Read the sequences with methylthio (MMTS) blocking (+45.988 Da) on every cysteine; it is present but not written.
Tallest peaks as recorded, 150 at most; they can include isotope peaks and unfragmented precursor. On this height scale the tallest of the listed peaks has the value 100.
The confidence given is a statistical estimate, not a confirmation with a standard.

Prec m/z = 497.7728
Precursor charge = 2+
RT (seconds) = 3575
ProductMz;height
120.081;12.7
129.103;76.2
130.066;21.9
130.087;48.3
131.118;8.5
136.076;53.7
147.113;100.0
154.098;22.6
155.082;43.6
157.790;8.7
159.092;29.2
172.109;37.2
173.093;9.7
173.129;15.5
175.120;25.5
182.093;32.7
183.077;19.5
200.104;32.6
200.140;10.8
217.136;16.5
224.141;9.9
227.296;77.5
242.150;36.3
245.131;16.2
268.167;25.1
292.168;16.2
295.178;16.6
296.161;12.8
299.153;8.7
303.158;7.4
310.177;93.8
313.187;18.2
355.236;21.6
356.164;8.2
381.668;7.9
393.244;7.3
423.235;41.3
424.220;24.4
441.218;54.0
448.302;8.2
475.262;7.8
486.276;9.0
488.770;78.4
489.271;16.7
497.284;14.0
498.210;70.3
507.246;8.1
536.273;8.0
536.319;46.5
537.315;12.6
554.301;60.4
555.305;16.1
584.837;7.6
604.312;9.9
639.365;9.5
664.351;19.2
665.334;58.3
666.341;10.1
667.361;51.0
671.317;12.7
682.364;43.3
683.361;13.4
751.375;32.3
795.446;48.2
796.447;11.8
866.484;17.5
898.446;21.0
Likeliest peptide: QAIQLMYK
Assignment confidence: very strong
Elemental formula: C45H75N11O12S
Monoisotopic mass: 993.5317 Da
Precursor error: -0.7 ppm
Bond coverage: 7 of 7
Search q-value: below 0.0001
Measured neutral mass: 993.531 Da
Ion assignments: {"147.113": "y1", "310.177": "y2", "441.218": "y3", "554.301": "y4", "682.364": "y5", "795.446": "y6", "866.484": "y7", "200.104": "b2", "313.187": "b3", "129.103": "y1-18", "130.087": "y1-17", "292.168": "y2-18", "665.334": "y5-17", "182.093": "b2-18", "183.077": "b2-17", "295.178": "b3-18", "296.161": "b3-17", "423.235": "b4-18", "424.220": "b4-17", "536.319": "b5-18", "667.361": "b6-18", "172.109": "a2", "488.770": "parent-18(2+)", "217.136": "LM-28 internal", "242.150": "IQ internal", "245.131": "LM internal", "355.236": "IQL internal", "486.276": "IQLM internal", "136.076": "Y immonium", "489.271": "parent-18(2+) isotope", "555.305": "y4 isotope", "666.341": "y5-17 isotope", "683.361": "y5 isotope", "796.447": "y6 isotope"}

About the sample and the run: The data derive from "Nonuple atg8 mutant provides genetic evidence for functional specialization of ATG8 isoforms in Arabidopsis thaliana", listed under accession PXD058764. The sample was obtained from Arabidopsis thaliana. enzyme=trypsin. Run on Orbitrap Exploris 480, fragmented with HCD.